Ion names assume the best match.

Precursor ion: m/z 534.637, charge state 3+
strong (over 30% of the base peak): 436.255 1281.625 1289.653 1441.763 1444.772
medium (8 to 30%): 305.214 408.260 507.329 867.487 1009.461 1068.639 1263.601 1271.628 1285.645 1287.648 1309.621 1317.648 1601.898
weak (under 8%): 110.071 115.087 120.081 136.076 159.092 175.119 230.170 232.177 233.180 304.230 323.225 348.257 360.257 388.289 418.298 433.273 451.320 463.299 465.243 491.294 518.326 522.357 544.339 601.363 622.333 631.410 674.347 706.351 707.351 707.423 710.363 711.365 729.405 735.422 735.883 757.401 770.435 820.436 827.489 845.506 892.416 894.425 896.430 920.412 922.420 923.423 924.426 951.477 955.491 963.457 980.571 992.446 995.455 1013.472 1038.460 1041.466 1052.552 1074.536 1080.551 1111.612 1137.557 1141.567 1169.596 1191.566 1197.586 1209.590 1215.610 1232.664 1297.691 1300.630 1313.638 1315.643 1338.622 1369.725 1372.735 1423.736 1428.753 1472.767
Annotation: y1 +K(tmtpro) at 451.32; y2 +A at 522.36; y4 +PE(na) at 770.44; y5 +P at 867.49; y6 +I at 980.57; y7 +M at 1111.61; b1 +(tmtpro)-W at 491.29; b2 +M at 622.33; b3 +I at 735.42; b6 +PPE(na) at 1080.55; a1 at 463.30; a3 at 707.42; a6 at 1052.55; p at 1601.90; imm W at 159.09; intact tag at 305.21
Ranking:
1. (tmtpro)-WMIPPEAK(tmtpro), carrying a sodium ion in place of a proton (+21.982 Da) at an undetermined site, low

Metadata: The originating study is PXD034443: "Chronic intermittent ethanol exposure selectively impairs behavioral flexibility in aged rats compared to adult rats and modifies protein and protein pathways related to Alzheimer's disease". The sample was prepared from Rattus norvegicus. Sample conditions: material: hippocampus; time: aged (70 weeks old at start); tmt mix: ethanol gavage and water gavage rats; fraction: 15. Proteolysis was carried out with trypsin. Tandem mass spectra were obtained on Q Exactive HF.